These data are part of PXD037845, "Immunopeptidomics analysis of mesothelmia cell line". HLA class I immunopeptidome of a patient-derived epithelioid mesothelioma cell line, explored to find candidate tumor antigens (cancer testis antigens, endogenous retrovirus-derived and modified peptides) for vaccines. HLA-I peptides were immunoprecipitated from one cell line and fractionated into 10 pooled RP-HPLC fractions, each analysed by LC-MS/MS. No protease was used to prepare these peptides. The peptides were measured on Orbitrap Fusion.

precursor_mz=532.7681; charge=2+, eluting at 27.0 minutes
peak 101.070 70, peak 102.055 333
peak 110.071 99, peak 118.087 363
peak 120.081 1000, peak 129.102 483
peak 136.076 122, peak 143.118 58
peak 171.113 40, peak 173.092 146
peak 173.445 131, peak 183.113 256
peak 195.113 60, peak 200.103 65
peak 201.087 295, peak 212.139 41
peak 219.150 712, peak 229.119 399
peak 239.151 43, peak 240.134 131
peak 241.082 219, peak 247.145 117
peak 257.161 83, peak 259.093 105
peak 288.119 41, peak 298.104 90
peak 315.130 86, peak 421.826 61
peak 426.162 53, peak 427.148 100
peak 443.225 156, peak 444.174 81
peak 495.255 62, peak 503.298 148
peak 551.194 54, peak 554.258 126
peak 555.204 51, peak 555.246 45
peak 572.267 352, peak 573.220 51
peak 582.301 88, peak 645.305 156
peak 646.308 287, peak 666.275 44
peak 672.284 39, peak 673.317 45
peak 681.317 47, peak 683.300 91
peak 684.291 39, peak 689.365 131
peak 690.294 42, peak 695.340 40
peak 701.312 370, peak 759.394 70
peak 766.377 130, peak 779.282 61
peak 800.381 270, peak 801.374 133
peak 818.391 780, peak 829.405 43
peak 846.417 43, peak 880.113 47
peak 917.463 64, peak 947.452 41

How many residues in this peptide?
Number of residues: 9.

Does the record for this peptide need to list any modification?
No reportable modification.

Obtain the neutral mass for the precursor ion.
M = (m/z − 1.00728) × 2 = 1063.522 Da.

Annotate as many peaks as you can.
immonium F at 120.081 | a2 at 219.150 | y2-18 at 229.119 | y1 at 118.087 | immonium E at 102.055 | internal-EE-18 at 241.082 | internal-KQGE at 443.225 | b4 at 503.298 | b7-17 at 801.374 | b6 at 689.365 | b2 at 247.145 | internal-EE at 259.093 | internal-QGE at 315.130 | internal-KQ at 257.161 | internal-QGEE at 444.174 | immonium Q at 101.070 | y8 at 917.463 | y6 at 690.294 | b8 at 947.452 | y6-18 at 672.284

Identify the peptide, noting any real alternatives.
FVKQGEEEV (99%)

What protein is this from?
mRNA export factor GLE1 (GLE1, Q53GS7), residues 484 to 492.

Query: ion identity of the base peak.
At m/z 120.081: immonium F, corresponding to the immonium ion of phenylalanine.

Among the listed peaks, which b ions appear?
b2, b4, b6 and b8.

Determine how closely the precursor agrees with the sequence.
Calc. m/z 532.7666, error +2.9 ppm.